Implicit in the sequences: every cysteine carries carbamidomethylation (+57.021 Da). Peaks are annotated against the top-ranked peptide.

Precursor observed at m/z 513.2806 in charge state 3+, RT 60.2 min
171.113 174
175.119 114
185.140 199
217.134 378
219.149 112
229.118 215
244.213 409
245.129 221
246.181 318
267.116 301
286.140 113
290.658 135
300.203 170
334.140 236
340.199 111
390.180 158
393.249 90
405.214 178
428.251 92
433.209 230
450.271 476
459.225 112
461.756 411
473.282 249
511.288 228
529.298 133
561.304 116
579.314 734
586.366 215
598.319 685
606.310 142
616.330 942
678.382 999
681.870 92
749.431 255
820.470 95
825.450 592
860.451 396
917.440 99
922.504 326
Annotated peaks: 246.181 = y2+, 393.249 = y3+, 450.271 = y4+, 579.314 = y5+, 678.382 = y6+, 825.450 = y7+, 922.504 = y8+, 461.756 = y8++, 428.251 = b4+, 529.298 = b5+, 616.330 = b6+, 860.451 = b8+, 561.304 = y5-H2O+, 511.288 = b5-H2O+, 598.319 = b6-H2O+, 171.113 = internal AV, 217.134 = internal PF-CO, 229.118 = internal VE, 245.129 = internal PF, 286.140 = internal TSP, 334.140 = internal EGF, 433.209 = internal TSPF
Best candidate: KAVETSPFVEGFVK
Conf.: 99%
Molecular formula: C72H112N16O21
Error: +0.8 ppm
Backbone bonds with an ion: 9 of 13
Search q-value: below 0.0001
Measured neutral mass: 1536.820 Da
Residues the ladder does not order: K1-E4, V13-K14

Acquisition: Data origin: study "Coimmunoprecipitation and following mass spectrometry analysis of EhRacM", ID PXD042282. Sample species: Entamoeba histolytica HM-1:IMSS. The study asks which proteins bind the Rho small GTPase EhRacM, a negative regulator of macropinocytosis in Entamoeba histolytica. HA-tagged EhRacM and an empty HA vector (mock) were expressed in trophozoites, crosslinked, and immunoprecipitated with anti-HA. Three independent co-IP pairs were analysed by shotgun proteomics. Sample details: strain: HM-1:IMSS; material: trophozoites; genotype: empty vector (pEhEx-HA mock); treatment: DSP crosslinking; medium: BIS medium; extract: anti-HA co-immunoprecipitation eluate. Digestion: trypsin. The data come from Orbitrap Fusion Lumos.